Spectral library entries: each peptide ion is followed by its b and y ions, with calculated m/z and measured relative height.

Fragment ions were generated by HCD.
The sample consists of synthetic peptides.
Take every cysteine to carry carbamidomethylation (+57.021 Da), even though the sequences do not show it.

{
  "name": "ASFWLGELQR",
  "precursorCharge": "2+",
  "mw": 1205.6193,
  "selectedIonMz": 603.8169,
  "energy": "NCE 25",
  "peaks": [[159.076, 3, "b2"], [175.119, 4, "y1"], [303.178, 4, "y2"], [306.145, 7, "b3"], [358.208, 1, "y6++"], [416.262, 7, "y3"], [451.248, 8, "y7++"], [492.224, 17, "b4"], [524.782, 18, "y8++"], [545.304, 7, "y4"], [568.298, 2, "y9++"], [602.326, 100, "y5"], [605.308, 15, "b5"], [662.330, 2, "b6"], [715.410, 61, "y6"], [791.372, 1, "b7"], [901.489, 32, "y7"], [904.456, 1, "b8"], [1032.515, 1, "b9"], [1048.557, 5, "y8"], [1135.589, 1, "y9"]]
}

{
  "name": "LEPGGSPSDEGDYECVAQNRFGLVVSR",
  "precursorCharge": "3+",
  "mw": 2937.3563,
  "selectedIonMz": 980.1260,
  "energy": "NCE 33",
  "peaks": [[175.119, 23, "y1"], [243.134, 26, "b2"], [541.262, 7, "b6"], [623.854, 10, "y11++"], [630.393, 9, "y6"], [753.404, 13, "y13++"], [777.462, 8, "y7"], [817.925, 11, "y14++"], [899.457, 100, "y15++"], [956.970, 12, "y16++"], [985.481, 49, "y17++"], [1050.002, 46, "y18++"], [1107.516, 17, "y19++"], [1151.032, 15, "y20++"], [1199.558, 76, "y21++"], [1243.074, 8, "y22++"], [1271.585, 15, "y23++"], [1300.096, 15, "y24++"], [1348.622, 12, "y25++"]]
}

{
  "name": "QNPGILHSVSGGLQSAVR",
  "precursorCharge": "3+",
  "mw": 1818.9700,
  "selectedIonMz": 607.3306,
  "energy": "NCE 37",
  "peaks": [[175.119, 38, "y1"], [243.109, 21, "b2"], [345.224, 7, "y3"], [432.257, 38, "y4"], [560.315, 34, "y5"], [599.320, 17, "y12++"], [673.399, 6, "y6"], [730.421, 15, "y7"], [787.442, 44, "y8"], [789.442, 25, "y16++"], [874.474, 100, "y9"], [973.543, 54, "y10"], [1060.575, 94, "y11"], [1197.633, 41, "y12"]]
}